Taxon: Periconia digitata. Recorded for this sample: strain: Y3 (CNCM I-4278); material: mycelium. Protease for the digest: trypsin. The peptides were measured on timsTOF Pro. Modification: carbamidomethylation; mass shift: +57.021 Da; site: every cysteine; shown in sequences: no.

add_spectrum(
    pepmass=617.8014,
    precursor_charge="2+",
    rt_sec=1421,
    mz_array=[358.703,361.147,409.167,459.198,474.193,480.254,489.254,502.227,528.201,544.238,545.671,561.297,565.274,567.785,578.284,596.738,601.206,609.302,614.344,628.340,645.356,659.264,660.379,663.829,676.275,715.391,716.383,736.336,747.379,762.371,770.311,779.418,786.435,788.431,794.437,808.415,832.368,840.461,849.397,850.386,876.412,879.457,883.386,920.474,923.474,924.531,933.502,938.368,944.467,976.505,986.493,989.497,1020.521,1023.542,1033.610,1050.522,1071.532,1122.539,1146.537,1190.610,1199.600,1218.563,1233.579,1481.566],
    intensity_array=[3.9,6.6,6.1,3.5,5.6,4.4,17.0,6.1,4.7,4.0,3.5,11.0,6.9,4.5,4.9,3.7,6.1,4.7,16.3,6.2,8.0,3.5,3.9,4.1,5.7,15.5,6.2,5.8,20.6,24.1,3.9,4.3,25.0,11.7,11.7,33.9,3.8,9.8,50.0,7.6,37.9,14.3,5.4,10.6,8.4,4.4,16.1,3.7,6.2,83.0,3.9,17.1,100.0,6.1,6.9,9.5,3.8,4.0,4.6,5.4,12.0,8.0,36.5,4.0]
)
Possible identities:
1. EEPAYELVER [0.95]
PTMs: none; Elemental formula: C54H83N13O20; Theoretical neutral mass: 1233.5877 Da; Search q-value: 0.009; Organism: Periconia digitata; Residues the ladder does not order: E6-L7, V8-R10
Labelled peaks:
mz,ion
409.167,b4-18
645.356,y5
808.415,y6
832.368,b7
879.457,y7
976.505,y8
Probably co-isolated: SCIEWAVSER (2+), giving y5 561.297, b5 676.275, y6 747.379, y7 876.412, y8 989.497